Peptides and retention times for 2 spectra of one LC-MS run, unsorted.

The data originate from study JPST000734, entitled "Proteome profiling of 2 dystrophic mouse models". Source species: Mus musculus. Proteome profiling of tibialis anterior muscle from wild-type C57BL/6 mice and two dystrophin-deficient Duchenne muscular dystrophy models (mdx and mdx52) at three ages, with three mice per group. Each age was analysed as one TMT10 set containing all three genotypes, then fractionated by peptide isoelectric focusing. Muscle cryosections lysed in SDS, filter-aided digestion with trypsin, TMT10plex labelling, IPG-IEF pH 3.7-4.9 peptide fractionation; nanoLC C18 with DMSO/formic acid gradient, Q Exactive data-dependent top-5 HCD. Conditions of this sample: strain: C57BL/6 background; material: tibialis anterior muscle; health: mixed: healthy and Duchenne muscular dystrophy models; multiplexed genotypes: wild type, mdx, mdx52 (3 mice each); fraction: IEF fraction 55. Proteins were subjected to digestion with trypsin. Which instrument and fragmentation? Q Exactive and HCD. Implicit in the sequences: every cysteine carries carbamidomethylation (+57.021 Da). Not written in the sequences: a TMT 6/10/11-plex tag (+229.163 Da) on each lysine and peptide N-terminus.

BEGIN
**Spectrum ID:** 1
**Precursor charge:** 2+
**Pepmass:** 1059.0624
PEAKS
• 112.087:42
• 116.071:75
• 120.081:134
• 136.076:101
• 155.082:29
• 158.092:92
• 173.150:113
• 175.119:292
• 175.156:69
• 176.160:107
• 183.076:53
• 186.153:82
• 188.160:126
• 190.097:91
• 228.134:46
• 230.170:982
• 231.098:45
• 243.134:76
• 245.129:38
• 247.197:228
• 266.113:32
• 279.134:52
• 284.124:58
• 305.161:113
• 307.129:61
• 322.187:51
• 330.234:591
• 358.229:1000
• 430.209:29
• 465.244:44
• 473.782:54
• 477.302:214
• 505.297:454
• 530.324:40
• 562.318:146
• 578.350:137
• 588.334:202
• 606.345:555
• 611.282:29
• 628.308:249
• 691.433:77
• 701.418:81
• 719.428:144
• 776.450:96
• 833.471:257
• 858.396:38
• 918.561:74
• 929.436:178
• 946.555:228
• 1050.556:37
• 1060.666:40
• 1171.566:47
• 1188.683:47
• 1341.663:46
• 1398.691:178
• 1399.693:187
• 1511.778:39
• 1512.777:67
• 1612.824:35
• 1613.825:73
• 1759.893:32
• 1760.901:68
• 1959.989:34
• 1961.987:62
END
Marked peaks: imm. R-NH3 at 112.09 | imm. F at 120.08 | imm. Y at 136.08 | y1-NH3 at 158.09 | y1 at 175.12 | IGG internal at 228.13 | intact tag at 230.17 | TE internal at 231.10 | LE internal at 243.13 | YE(me)-CO internal at 279.13 | y2-NH3 at 305.16 | YE(me) internal at 307.13 | y2 at 322.19 | a1 at 330.23 | b1 at 358.23 | y3 at 465.24 | a2 at 477.30 | b2 at 505.30 | a3 at 578.35 | b3-H2O at 588.33 | b3 at 606.35 | y4-NH3 at 611.28 | y4 at 628.31 | a4 at 691.43 | b4-H2O at 701.42 | b4 at 719.43 | b5 at 776.45 | b6 at 833.47 | y6 at 858.40 | a7 at 918.56 | y7 at 929.44 | b7 at 946.56 | parent-NH3(2+) at 1050.56 | y9 at 1171.57 | b9 at 1188.68 | y11 at 1341.66 | y12 at 1398.69 | y12 M+1 at 1399.69 | y13 at 1511.78 | y13 M+1 at 1512.78 | y14 at 1612.82 | y15 at 1759.89
Proposed sequence: QFTIGGLLEATEYE(me)FR
Probability correct: 0.90
Recorded at 61.2 min

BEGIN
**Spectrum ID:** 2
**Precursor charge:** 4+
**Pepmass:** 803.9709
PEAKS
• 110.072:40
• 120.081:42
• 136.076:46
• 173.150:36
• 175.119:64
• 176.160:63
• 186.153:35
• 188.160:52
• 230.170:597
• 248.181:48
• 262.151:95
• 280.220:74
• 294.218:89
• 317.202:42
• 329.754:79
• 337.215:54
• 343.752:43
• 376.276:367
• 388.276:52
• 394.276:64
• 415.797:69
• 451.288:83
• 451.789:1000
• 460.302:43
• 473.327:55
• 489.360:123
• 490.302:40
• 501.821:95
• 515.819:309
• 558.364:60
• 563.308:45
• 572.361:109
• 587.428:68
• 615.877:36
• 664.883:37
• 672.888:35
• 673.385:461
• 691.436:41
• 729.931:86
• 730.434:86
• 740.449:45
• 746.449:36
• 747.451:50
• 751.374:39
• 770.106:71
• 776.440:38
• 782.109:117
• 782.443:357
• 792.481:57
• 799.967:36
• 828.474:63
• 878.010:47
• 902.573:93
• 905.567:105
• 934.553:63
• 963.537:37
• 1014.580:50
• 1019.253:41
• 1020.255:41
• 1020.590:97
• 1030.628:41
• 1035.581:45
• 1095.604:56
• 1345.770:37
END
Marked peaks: imm. Y at 136.08 | intact tag at 230.17 | b1(2+) at 294.22 | b2(2+) at 343.75 | y1 at 376.28 | b3(2+) at 394.28 | b4(2+) at 451.79 | y2 at 489.36 | b5(2+) at 515.82 | b6(2+) at 572.36 | b1 at 587.43 | b7(2+) at 615.88 | b8-NH3(2+) at 664.88 | b8(2+) at 673.39 | y3 at 691.44 | b9(2+) at 729.93 | b9(2+) M+1 at 730.43 | b14(3+) at 770.11 | y4 at 792.48 | y9(2+) at 828.47 | y10(2+) at 878.01 | b4 at 902.57 | y5 at 905.57 | y11(2+) at 934.55 | y6 at 1020.59 | b5 at 1030.63 | y13(2+) at 1035.58 | b8 at 1345.77
Proposed sequence: KVTDQISDIVYKDDLTW(ox)LK
Probability correct: 0.90
Recorded at 53.7 min